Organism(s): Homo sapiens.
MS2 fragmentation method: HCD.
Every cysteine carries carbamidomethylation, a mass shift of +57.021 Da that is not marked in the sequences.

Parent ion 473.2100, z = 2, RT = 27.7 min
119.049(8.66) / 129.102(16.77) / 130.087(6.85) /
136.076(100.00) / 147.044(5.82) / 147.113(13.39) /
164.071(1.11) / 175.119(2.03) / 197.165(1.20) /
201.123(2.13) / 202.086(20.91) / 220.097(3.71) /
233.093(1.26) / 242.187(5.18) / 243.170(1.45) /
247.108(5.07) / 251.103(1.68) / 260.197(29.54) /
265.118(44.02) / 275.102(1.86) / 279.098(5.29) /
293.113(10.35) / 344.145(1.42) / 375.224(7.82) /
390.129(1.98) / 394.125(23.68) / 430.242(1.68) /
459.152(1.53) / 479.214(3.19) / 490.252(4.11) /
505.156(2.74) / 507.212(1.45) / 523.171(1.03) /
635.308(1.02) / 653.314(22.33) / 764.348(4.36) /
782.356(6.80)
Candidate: YEYDDLK
Confidence in the match: 0.90
Other candidates: none
Modifications: none | Cleavages seen: 6 of 6 | From protein: Cytosol aminopeptidase (LAP3, P28838) | Protein positions: 160-166 | Species: Homo sapiens | Observed mass: 944.405 Da | Residues whose order the peaks leave open: none
Marked peaks: 147.113 y1, 260.197 y2, 375.224 y3, 490.252 y4, 653.314 y5, 782.356 y6, 293.113 b2, 129.102 y1-H2O, 130.087 y1-NH3, 242.187 y2-H2O, 243.170 y2-NH3, 635.308 y5-H2O, 764.348 y6-H2O, 275.102 b2-H2O, 265.118 a2, 251.103 internal-YD-CO, 279.098 internal-YD, 344.145 internal-DDL, 394.125 internal-YDD, 507.212 internal-YDDL, 523.171 internal-EYDD, 136.076 Y immonium